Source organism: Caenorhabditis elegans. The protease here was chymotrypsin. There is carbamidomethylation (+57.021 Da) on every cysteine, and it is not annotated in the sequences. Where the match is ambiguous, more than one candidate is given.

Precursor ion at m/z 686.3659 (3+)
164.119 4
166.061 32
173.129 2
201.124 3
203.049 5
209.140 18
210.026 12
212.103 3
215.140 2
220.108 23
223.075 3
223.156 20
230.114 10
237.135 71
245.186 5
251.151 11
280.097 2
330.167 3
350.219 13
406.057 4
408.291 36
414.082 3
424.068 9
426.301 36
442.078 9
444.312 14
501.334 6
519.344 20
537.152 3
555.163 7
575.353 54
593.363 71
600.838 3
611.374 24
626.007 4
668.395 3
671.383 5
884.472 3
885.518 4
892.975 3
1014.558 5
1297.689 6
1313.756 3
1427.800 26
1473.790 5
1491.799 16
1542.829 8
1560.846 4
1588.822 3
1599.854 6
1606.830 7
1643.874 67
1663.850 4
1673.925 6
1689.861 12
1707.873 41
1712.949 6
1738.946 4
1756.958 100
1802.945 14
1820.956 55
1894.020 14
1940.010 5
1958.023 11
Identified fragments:
ion	m/z
a2	209.140
y2	223.075
b2	237.135
y3	280.097
internal ITD	330.167
b3	350.219
y7-CH4SO	671.383
y9-CH4SO	885.518
y10-CH4SO	1014.558
y14-CH4SO	1427.800
y14-H2O	1473.790
y14	1491.799
y15-CH4SO	1542.829
b14-NH3	1560.846
y15-H2O	1588.822
y15	1606.830
y16-CH4SO	1643.874
y16-H2O	1689.861
y16	1707.873
y17-CH4SO	1756.958
y17-H2O	1802.945
y17	1820.956
y18-CH4SO	1894.020
y18-H2O	1940.010
y18	1958.023
Assignment: VHITDISGRETIVRVTGGM(+15.99)
Posterior probability: 80%